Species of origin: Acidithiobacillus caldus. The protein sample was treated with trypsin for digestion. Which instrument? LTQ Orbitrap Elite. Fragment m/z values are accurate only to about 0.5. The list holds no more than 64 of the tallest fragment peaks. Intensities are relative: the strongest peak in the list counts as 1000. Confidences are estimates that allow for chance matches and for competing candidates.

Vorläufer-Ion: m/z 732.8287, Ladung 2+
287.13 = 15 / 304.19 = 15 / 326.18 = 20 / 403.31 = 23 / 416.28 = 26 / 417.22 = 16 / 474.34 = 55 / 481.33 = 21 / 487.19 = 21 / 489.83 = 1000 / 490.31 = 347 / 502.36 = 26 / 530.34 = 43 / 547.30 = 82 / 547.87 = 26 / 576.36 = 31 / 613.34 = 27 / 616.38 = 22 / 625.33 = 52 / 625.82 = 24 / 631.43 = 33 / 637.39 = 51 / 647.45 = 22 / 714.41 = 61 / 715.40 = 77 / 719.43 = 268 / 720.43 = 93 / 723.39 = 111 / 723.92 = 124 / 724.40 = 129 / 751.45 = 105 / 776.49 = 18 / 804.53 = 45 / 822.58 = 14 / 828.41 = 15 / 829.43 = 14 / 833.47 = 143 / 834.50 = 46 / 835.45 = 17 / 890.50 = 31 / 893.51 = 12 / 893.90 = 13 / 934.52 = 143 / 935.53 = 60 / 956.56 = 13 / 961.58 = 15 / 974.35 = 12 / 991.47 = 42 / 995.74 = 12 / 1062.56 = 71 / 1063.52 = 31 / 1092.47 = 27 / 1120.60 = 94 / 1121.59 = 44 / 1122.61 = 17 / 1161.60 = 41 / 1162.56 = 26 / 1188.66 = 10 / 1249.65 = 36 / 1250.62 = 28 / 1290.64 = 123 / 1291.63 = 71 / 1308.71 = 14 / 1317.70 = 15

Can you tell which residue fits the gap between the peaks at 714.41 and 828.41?
The step is 114.00; asparagine (N) has residue mass 114.04 and matches it.

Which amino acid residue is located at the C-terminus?
Arginine, written R.

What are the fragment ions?
304.19 (y2); 403.31 (y3); 474.34 (y4); 637.39 (y5); 751.45 (y6); 489.83 (y8++); 547.30 (y9++); 487.19 (b4); 714.41 (b6); 828.41 (b7); 991.47 (b8); 1062.56 (b9); 1161.60 (b10); 1290.64 (b11); 890.50 (y7-NH3); 530.34 (a5); 723.92 (p-H2O++); 1063.52 (b9 iso1); 1162.56 (b10 iso1); 1291.63 (b11 iso1)

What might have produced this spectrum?
(pyro)-QMEDARNYAVER
Confidence in the match: very strong

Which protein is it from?
Protein GrpE (grpE, A0A1E7YX74), residues 61 to 72.

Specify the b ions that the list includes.
b4, b6, b7, b8, b9, b10 and b11.

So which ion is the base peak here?
The annotation at m/z 489.83 is y8++, which stands for the last 8 residues (ARNYAVER), charge 2+.

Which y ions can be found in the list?
y2, y3, y4, y5, y6, y8 and y9.